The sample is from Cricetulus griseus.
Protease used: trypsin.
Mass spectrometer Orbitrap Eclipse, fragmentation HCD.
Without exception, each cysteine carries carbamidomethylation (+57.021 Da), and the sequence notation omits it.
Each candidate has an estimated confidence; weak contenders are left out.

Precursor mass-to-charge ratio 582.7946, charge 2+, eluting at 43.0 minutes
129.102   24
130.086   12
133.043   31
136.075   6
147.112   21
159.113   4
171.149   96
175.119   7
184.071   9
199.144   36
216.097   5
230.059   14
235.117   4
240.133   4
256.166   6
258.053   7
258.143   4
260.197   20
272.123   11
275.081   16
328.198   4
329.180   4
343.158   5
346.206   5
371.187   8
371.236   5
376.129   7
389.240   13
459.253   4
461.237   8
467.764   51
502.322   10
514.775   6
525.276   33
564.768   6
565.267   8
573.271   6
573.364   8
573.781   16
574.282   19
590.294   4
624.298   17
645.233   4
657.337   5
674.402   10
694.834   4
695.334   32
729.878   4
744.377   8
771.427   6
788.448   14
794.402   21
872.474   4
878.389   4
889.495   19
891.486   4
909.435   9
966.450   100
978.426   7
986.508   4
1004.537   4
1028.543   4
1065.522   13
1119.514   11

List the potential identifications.
VVGDVAYDQAK (prob. 0.99)

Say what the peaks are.
129.102 = y(1)-H2O+; 130.086 = y(1)-NH3+; 136.075 = immonium Y; 147.112 = y(1)+; 171.149 = a(2)+; 199.144 = b(2)+; 256.166 = b(3)+; 272.123 = VGD internal; 328.198 = y(3)-H2O+; 329.180 = y(3)-NH3+; 343.158 = GDVA internal; 346.206 = y(3)+; 461.237 = y(4)+; 574.282 = precursor-NH3++; 624.298 = y(5)+; 695.334 = y(6)+; 794.402 = y(7)+; 909.435 = y(8)+; 966.450 = y(9)+; 1065.522 = y(10)+

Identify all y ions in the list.
y1, y3, y4, y5, y6, y7, y8, y9 and y10.